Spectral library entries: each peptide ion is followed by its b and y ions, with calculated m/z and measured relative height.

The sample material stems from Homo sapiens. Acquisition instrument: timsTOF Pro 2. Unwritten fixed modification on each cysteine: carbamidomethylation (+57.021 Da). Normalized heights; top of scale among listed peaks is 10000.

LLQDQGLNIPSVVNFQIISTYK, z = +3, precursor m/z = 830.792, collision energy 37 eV
310.176/3464 y2,
355.234/3948 b3,
411.224/3115 y3,
426.745/6011 y7²⁺,
470.261/5483 b4,
498.256/3420 y4,
500.279/5923 y8²⁺,
557.301/6885 y9²⁺,
598.320/4167 b5,
611.340/6230 y5,
655.341/3157 b6,
656.369/3640 y11²⁺,
724.424/2192 y6,
748.411/5923 y13²⁺,
768.425/4385 b7,
804.953/5483 y14²⁺,
852.483/2939 y7,
882.468/3115 b8,
918.517/2676 y16²⁺,
995.552/10000 b9,
999.551/3115 y8,
1068.570/3071 y19²⁺,
1113.594/5088 y9,
1179.637/2720 b11,
1212.662/2632 y10,
1278.705/2018 b12,
1311.731/1754 y11,
1398.763/4255 y12,
1491.817/2676 b14,
1495.816/5176 y13

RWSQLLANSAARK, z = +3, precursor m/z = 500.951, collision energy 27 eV
343.188/881 b2,
359.204/1710 y7²⁺,
374.251/2737 y3,
430.220/1158 b3,
445.288/2421 y4,
472.288/3289 y9²⁺,
485.267/1553 b8²⁺,
528.783/974 b9²⁺,
532.320/2118 y5,
558.278/5713 b4,
646.363/4775 y6,
671.362/10000 b5,
677.871/1342 b12²⁺,
717.400/4290 y7,
784.446/2659 b6,
830.484/1763 y8,
855.484/1302 b7,
943.568/684 y9,
969.526/1368 b8

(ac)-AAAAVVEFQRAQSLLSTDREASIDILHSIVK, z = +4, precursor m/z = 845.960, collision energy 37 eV
246.181/960 y2,
256.129/3032 b3,
327.166/10000 b4,
348.724/726 y6²⁺,
359.265/533 y3,
405.266/761 y7²⁺,
426.235/6924 b5,
446.297/340 y4,
462.779/697 y8²⁺,
519.321/685 y9²⁺,
525.303/3115 b6,
543.291/867 b10²⁺,
562.837/697 y10²⁺,
578.809/626 b11²⁺,
583.356/3162 y5,
598.356/421 y11²⁺,
642.838/1277 b12²⁺,
654.346/1335 b7,
686.354/1323 b13²⁺,
696.440/1587 y6,
740.928/703 y13²⁺,
798.441/597 y14²⁺,
799.438/433 b15²⁺,
801.414/1130 b8,
809.524/743 y7,
842.954/340 b16²⁺,
848.965/1294 y15²⁺,
892.481/1663 y16²⁺,
893.478/1476 b17²⁺,
924.551/340 y8,
929.473/357 b9,
949.023/2031 y17²⁺,
950.992/468 b18²⁺,
1005.565/457 y18²⁺,
1037.635/310 y9,
1049.081/1365 y19²⁺,
1085.574/363 b10,
1093.564/381 b20²⁺,
1113.110/626 y20²⁺,
1124.667/199 y10,
1129.082/492 b21²⁺,
1148.629/1224 y21²⁺,
1156.611/515 b11,
1172.598/463 b22²⁺,
1229.140/129 b23²⁺,
1284.670/638 b12,
1286.654/386 b24²⁺,
1343.196/463 b25²⁺,
1371.702/375 b13

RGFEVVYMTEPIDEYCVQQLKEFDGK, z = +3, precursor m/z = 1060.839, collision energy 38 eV
319.161/10000 y3,
466.230/4189 y4,
490.241/3716 b4,
542.268/9390 b9²⁺,
589.309/5405 b5,
595.272/3582 y5,
596.322/6758 y10²⁺,
723.367/5542 y6,
836.451/5742 y7,
879.904/2028 y14²⁺,
1049.494/7500 y17²⁺,
1083.529/1216 b9,
1092.568/7026 y9,
1100.017/9390 y18²⁺,
1191.637/4258 y10,
1212.572/608 b10,
1358.143/9189 b22²⁺,
1489.191/4055 b24²⁺

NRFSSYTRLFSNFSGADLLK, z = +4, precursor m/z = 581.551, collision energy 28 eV
488.308/3940 y4,
506.752/6646 b8²⁺,
559.345/3000 y5,
616.366/5352 y6,
636.828/8237 b10²⁺,
680.344/2764 b11²⁺,
703.398/10000 y7,
737.365/7295 b12²⁺,
810.900/8882 b13²⁺,
854.416/1235 b14²⁺

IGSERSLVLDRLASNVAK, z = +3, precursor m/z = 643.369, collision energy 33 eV
218.150/4712 y2,
372.206/5146 b7²⁺,
421.740/6440 b8²⁺,
429.761/1202 y8²⁺,
431.261/7212 y4,
518.293/2307 y5,
543.289/3655 b5,
589.330/2837 y6,
613.846/3174 b11²⁺,
630.321/1394 b6,
670.388/4807 b12²⁺,
702.414/4761 y7,
705.907/3701 b13²⁺,
743.405/2115 b7,
749.423/6685 b14²⁺,
771.460/4761 y14²⁺,
806.444/6348 b15²⁺,
842.473/10000 b8,
855.979/7598 b16²⁺,
891.497/9087 b17²⁺,
908.008/3989 y17²⁺,
955.557/4568 b9,
973.543/1682 y9,
1070.584/1635 b10

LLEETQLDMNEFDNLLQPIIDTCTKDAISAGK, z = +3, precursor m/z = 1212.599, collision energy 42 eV
362.203/6357 y4,
485.261/7812 b4,
525.766/8013 y10²⁺,
633.803/8477 y12²⁺,
714.367/4304 b6,
795.414/10000 y15²⁺,
827.451/4900 b7,
942.478/6753 b8,
1282.139/4834 y23²⁺,
1347.659/6621 y24²⁺,
1405.173/7021 y25²⁺,
1576.268/1523 y28²⁺,
1640.789/2781 y29²⁺

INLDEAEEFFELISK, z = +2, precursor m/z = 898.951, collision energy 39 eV
347.229/8369 y3,
460.313/5317 y4,
585.288/5815 b5,
736.424/4468 y6,
785.368/5317 b7,
883.492/10000 y7,
914.410/4043 b8,
1012.535/5889 y8,
1141.578/7446 y9,
1208.547/780 b10,
1212.615/3333 y10,
1337.590/4185 b11,
1456.684/3760 y12

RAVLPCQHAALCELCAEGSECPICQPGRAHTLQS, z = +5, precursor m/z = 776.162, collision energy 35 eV
481.753/5298 b8²⁺,
585.299/7729 y5,
609.332/4487 b11²⁺,
689.348/6055 b12²⁺,
697.381/2703 b6,
732.872/6323 y13²⁺,
753.869/5352 b13²⁺,
810.411/4866 b14²⁺,
825.440/2974 b7,
869.459/3352 y8,
890.426/4216 b15²⁺,
925.945/4216 b16²⁺,
949.436/10000 y17²⁺,
966.512/2433 y9,
1013.957/3459 y18²⁺,
1049.476/4648 y19²⁺

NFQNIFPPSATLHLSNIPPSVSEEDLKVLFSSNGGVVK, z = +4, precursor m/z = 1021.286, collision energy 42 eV
390.177/6621 b3,
504.220/10000 b4,
617.304/6548 b5,
764.373/3311 b6,
947.994/6978 b17²⁺,
996.521/6689 b18²⁺,
997.526/6475 y19²⁺,
1094.578/9858 y21²⁺,
1106.620/7983 y11,
1376.729/6401 y26²⁺